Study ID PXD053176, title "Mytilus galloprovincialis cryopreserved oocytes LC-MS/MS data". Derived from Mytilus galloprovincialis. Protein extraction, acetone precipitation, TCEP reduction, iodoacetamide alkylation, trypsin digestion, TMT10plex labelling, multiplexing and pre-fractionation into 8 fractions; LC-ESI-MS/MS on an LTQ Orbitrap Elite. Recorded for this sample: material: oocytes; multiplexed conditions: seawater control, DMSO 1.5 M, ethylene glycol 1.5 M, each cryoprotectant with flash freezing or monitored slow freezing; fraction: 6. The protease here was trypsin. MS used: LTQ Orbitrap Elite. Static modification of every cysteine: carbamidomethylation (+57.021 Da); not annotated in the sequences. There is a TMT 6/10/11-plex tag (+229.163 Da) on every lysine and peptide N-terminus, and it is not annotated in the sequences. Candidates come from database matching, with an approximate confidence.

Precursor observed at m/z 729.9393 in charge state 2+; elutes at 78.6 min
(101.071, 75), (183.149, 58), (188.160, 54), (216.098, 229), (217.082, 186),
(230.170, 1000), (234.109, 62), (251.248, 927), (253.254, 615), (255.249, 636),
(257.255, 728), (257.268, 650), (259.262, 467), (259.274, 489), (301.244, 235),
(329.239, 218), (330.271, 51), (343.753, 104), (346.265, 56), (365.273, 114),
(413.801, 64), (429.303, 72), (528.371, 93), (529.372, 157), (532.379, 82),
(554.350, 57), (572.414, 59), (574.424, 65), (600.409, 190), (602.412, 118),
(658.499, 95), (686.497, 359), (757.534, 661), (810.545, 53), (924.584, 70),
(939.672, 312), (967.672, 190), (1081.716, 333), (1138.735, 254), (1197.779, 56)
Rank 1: VKAPLNGSQS (prob. 99%)
PTMs: only the fixed ones | Calculated monoisotopic mass: 1457.8608 Da | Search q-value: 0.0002 | Observed mass: 1457.864 Da | Residues the ladder does not order: P4-L5, Q9-S10
Marked peaks: y2 +QS 234.109 | b1 +V 329.239 | b2 +K 686.497 | b3 +A 757.534 | b5 +PL 967.672 | b6 +N 1081.716 | b7 +G 1138.735 | y2-H2O 216.098 | y2-NH3 217.082 | a1 301.244 | a2 658.499 | a5 939.672 | imm. Q 101.071 | intact tag 230.170